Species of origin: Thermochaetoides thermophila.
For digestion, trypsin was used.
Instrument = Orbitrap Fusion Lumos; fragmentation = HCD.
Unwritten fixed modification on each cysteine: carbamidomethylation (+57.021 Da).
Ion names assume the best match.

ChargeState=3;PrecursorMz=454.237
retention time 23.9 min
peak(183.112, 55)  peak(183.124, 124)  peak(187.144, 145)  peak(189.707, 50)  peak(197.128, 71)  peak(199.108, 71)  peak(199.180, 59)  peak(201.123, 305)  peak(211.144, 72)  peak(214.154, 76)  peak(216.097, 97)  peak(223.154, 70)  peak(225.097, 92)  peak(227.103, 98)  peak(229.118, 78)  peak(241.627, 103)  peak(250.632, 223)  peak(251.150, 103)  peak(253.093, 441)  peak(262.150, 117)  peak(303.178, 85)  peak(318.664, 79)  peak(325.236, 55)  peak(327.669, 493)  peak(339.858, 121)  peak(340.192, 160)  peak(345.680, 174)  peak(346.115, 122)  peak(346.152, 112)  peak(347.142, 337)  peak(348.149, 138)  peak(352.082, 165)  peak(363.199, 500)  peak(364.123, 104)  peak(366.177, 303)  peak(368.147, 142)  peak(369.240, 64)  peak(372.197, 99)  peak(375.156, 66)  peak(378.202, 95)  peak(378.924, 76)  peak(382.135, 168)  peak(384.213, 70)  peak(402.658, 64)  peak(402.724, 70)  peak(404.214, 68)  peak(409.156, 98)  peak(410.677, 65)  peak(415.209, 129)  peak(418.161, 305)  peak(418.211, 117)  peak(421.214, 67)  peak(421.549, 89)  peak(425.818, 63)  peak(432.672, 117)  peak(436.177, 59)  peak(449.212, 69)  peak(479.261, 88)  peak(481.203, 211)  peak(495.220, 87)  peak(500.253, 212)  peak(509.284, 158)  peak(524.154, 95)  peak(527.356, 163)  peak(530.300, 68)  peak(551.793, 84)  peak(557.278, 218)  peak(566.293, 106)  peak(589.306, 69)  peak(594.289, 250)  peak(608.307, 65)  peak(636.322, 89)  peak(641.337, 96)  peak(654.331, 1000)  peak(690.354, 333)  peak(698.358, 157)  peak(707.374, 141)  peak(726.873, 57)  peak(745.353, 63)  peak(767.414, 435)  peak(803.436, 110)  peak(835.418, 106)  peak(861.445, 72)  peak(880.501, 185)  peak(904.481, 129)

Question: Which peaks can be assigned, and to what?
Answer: y2 at 262.150 | y3 at 363.199 | y4 at 500.253 | y4 2+ at 250.632 | y5 at 557.278 | y6 at 654.331 | y6 2+ at 327.669 | y7 at 767.414 | y7 2+ at 384.213 | y8 at 880.501 | y9 2+ at 509.284 | y9 3+ at 339.858 | y10 3+ at 378.202 | y11 3+ at 421.214 | b2 at 229.118 | b4 at 481.203 | b5 at 594.289 | b6 at 707.374 | b8 at 861.445 | y4-H2O 2+ at 241.627 | y6-H2O at 636.322 | y6-H2O 2+ at 318.664 | a2 at 201.123 | a5 at 566.293 | int LP at 211.144 | int HI-CO at 223.154 | int DH-CO at 225.097 | int HI at 251.150 | int DH at 253.093 | int EDH-H2O at 364.123 | int DHI at 366.177 | int EDH at 382.135 | int DHIL at 479.261 | int EDHI at 495.220 | y11 3+ 13C at 421.549

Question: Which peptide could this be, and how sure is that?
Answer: VEDHILPGHTSR
Est. probability: 0.99
Probable co-eluting peptide: TNQITITNDKGR (3+), giving b2 at 216.097 | y5 at 589.306 | y6 at 690.354 | y7 at 803.436 | y8 at 904.481